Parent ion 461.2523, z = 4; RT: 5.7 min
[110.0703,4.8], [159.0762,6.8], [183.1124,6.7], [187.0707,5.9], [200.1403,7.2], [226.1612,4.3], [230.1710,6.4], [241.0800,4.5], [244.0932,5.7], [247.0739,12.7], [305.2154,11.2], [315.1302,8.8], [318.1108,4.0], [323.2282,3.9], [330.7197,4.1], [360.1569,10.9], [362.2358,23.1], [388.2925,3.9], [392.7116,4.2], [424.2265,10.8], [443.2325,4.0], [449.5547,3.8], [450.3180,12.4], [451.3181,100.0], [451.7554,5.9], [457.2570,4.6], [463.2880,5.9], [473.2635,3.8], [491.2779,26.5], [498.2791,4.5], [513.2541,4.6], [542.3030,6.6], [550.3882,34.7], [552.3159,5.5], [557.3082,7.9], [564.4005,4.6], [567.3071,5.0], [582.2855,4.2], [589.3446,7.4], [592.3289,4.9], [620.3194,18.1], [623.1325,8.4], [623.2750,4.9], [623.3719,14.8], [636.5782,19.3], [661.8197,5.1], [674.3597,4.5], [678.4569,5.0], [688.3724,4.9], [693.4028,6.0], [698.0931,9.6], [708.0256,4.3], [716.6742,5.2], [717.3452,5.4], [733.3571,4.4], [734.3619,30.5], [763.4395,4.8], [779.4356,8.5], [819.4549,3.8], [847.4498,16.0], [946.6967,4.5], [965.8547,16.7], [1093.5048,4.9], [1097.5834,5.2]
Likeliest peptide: (tmtpro)-GEENLMDAQVK(tmtpro) - almost certain, 99%
Elemental formula: C66[13C]14H134N16[15N]4O26S; Calculated mass: 1840.9850 Da; Mass error: -2.7 ppm; Source protein: T-complex protein 1 subunit theta (CCT8, P50990); Protein positions: 271-281; Taxon: Homo sapiens; Order taken from the database: M6-D7, A8-Q9
Peak annotations: y1+ 451.3181, y2+ 550.3882, b4+ 734.3619, b2+ 491.2779, b1+ 362.2358, b3+ 620.3194, b5+ 847.4498, MD internal 247.0739, cleaved tag 305.2154, LMD internal 360.1569, DAQ internal 315.1302, DA-CO internal 159.0762, a2+ 463.2880, DA internal 187.0707, EN internal 244.0932, a3+ 592.3289, b7+ 1093.5048, y6++ 498.2791, y1++ 226.1612, MDA internal 318.1108, a5+ 819.4549, b2-H2O+ 473.2635

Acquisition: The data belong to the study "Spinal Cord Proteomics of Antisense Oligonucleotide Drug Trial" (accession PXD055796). Organism(s): Homo sapiens. Sample conditions: run type: fraction series; material: spinal cord tissue; extract: high-pH reversed-phase peptide fraction; fraction: 55. Peptides were produced with trypsin as the protease. Note that the data were acquired on Orbitrap Astral with HCD fragmentation.